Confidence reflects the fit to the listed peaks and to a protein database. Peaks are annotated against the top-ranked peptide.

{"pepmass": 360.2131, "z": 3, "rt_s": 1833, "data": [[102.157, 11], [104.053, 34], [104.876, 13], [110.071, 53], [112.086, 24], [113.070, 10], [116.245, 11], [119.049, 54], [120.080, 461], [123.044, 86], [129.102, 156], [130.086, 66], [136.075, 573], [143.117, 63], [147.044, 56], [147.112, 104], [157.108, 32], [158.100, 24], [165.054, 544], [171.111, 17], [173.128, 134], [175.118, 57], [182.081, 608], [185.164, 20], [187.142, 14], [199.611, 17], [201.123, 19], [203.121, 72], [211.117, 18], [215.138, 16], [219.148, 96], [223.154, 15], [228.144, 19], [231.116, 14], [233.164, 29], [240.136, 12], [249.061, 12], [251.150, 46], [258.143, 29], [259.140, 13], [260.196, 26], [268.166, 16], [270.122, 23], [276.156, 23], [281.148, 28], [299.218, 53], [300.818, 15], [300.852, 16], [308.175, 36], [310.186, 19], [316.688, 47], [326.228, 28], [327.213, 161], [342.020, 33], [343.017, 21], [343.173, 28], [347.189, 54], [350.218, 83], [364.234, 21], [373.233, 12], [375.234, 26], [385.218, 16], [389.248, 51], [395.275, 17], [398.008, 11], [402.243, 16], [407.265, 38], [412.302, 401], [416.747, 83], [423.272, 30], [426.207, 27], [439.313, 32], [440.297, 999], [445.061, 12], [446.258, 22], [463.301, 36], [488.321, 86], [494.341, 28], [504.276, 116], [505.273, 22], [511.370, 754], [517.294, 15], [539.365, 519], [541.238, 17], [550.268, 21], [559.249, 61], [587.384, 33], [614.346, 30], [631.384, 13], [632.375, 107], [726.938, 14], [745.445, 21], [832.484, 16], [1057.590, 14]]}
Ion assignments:
ion	m/z
y1	175.118
y3	389.248
y4	504.276
y5	632.375
y5 2+	316.688
y6 2+	373.233
y7	832.484
y7 2+	416.747
y1-H2O	157.108
y5-NH3 2+	308.175
a2	219.148
R-NH3 immonium	112.086
F immonium	120.080
Peptide call: FVSLKDTIR (90%)
Molecular formula: C49H83N13O14 | Error: -0.7 ppm | Backbone bonds with an ion: 6 of 8 | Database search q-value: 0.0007 | Observed mass: 1077.617 Da

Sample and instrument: The proteins had been digested by trypsin. Note that the instrument was Q Exactive HF.